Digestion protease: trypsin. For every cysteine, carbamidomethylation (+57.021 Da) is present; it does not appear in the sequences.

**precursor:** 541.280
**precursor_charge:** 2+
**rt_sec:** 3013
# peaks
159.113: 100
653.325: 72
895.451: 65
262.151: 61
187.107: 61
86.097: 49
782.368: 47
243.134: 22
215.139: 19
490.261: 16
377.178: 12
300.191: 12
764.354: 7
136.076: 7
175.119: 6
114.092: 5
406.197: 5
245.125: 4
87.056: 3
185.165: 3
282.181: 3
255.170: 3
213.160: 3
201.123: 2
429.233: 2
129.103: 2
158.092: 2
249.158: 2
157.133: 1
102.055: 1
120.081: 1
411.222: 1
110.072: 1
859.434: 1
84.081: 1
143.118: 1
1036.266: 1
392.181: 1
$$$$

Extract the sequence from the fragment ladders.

The 2+ precursor at m/z 541.280 corresponds to a neutral mass of 1080.545 Da.

y ions in order from the C-terminus, measured from water plus a proton (19.018):
y1 175.119: +156.101 = R
y2 262.151: +87.032 = S
y3 377.178: +115.027 = D
y4 490.261: +113.083 = L/I
y5 653.325: +163.064 = Y
y6 782.368: +129.043 = E
y7 895.451: +113.083 = L/I
End of the y ladder to MH+: 186.10 = a gap (could be S + V, in either order)

From a start of one proton (1.007), the b ions read from the N-terminal end:
b2 187.107: +186.100 = a gap (could be S + V, in either order)
b3 300.191: +113.084 = L/I
b4 429.233: +129.042 = E

That gives <gap 186.100>LEYLDSR; these steps do not settle the rest. L stands for leucine or isoleucine, which have the same mass.

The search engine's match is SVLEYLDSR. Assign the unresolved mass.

Gap 186.100 -> SV (186.100)
Total: 1080.545 Da calculated, 1080.545 Da from the precursor.

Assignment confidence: 0.99
Peaks accounted for: {"175.12": "y1 +R", "262.15": "y2 +S", "377.18": "y3 +D", "490.26": "y4 +L", "653.33": "y5 +Y", "782.37": "y6 +E", "895.45": "y7 +L", "187.11": "b2 +SV", "300.19": "b3 +L", "429.23": "b4 +E", "158.09": "y1-NH3", "245.13": "y2-NH3", "764.35": "y6-H2O", "282.18": "b3-H2O", "411.22": "b4-H2O", "159.11": "a2", "185.17": "int VL-CO", "213.16": "int VL", "215.14": "int LE-CO", "243.13": "int LE", "392.18": "int YLD", "406.20": "int LEY", "86.10": "L/I immonium", "102.06": "E immonium", "136.08": "Y immonium"}